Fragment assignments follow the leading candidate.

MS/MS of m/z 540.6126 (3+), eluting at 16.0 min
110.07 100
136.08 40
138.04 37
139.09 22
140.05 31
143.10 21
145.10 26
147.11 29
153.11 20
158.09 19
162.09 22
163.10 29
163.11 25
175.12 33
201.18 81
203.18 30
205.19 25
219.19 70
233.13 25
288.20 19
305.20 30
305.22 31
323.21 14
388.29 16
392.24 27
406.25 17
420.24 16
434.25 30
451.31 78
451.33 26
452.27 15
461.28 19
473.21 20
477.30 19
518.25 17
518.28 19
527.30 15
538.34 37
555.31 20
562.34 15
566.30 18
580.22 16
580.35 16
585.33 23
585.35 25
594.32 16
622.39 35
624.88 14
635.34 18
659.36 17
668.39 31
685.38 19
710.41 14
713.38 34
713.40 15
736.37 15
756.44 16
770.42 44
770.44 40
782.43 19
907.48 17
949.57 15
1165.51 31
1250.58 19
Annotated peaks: 175.12 y1+; 585.33 y5+; 770.42 y7+; 452.27 b1+; 713.40 b3+; 907.48 b5+; 518.28 b6++; 158.09 y1-NH3+; 110.07 imm H
Suggested sequence: [+304.2054]-FNFHGQPAELR 0.99
Mods: an iTRAQ 8-plex tag on the N-terminus | Chemical formula: C67[13C]7H110N21[15N]O19 | Mass error: -22.4 ppm | Stretches of unproven order: N2-F3, P7-L10

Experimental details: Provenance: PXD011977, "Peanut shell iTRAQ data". The sample is from Arachis hypogaea. Sample conditions: run type: fraction series; material: shell; extract: high-pH reversed-phase peptide fraction; itraq channels: mixed treatment conditions. Protein digestion was performed with trypsin. Acquisition instrument: TripleTOF 5600.